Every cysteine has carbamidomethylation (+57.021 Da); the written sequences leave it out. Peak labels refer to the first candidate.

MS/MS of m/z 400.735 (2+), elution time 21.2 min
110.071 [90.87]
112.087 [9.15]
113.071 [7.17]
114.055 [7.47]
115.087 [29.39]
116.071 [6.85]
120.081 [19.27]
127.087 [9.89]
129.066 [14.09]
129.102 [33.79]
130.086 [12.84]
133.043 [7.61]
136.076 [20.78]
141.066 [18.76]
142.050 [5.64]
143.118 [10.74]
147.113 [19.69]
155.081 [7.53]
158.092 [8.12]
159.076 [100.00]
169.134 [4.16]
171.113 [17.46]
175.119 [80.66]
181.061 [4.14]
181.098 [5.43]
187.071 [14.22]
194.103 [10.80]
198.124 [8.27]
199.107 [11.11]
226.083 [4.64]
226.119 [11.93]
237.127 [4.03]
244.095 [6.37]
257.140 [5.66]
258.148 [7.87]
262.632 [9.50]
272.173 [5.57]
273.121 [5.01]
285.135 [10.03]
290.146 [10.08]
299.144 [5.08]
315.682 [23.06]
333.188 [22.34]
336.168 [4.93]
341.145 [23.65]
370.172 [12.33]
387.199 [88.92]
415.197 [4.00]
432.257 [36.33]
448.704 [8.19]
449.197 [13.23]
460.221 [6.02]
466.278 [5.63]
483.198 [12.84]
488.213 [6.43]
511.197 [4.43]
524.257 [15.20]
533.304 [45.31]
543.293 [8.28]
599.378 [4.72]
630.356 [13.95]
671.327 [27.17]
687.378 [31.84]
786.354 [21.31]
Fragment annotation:
m/z 112.087: imm(R-NH3)
m/z 143.118: a2
m/z 158.092: y1-NH3
m/z 171.113: b2
m/z 175.119: y1
m/z 258.148: y5-H2O 2+
m/z 315.682: y6 2+
m/z 333.188: y3
m/z 432.257: y4
m/z 533.304: y5
m/z 630.356: y6
m/z 687.378: y7
Shortlist: {"LGPTVASR": 0.99}
Chemical formula: C34H61N11O11; Calculated mass: 799.4552 Da; Intensity explained: 27%; Bond coverage: 6 of 7; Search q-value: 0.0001; Protein match: WD repeat-containing protein 81 (WDR81, Q562E7); Taxon: Homo sapiens; Order not fixed by the main ion series: A6-S7
Probable second peptide in the scan: DAPQDFHPDR [z=3] - b2 187.071, y2 290.146, y3 387.199, y4 524.257, y5 671.327, y6 786.354

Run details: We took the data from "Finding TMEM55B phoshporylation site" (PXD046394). Sample source (organism): Homo sapiens. The protease used was trypsin. Spectra from Orbitrap Fusion Lumos, fragmentation method HCD.